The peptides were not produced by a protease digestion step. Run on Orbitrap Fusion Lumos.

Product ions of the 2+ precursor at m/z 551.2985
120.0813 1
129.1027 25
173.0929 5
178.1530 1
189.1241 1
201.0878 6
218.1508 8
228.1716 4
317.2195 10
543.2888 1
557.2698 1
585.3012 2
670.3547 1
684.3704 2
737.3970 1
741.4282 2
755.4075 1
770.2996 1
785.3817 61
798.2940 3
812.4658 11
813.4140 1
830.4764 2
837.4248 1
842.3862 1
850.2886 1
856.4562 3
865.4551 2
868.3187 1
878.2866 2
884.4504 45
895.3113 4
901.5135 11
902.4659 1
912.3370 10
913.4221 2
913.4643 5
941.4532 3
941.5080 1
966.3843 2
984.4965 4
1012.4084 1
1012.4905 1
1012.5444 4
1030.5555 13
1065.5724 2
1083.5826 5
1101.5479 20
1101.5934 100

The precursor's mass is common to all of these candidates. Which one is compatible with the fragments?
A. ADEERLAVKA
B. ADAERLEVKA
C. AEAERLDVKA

Answer: C, AEAERLDVKA. Matches among the b and y ions: 6 for A, 6 for B and 11 for C.

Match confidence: 0.99
Ion assignments:
| m/z | ion |
|---|---|
| 173.0929 | a2 |
| 201.0878 | b2 |
| 218.1508 | y2 |
| 228.1716 | internal VK |
| 317.2195 | y3 |
| 557.2698 | b5 |
| 670.3547 | b6 |
| 785.3817 | b7 |
| 812.4658 | y7-H2O |
| 830.4764 | y7 |
| 856.4562 | a8 |
| 884.4504 | b8 |
| 901.5135 | y8 |
| 1012.5444 | b9 |
| 1030.5555 | y9 |
| 1101.5934 | p |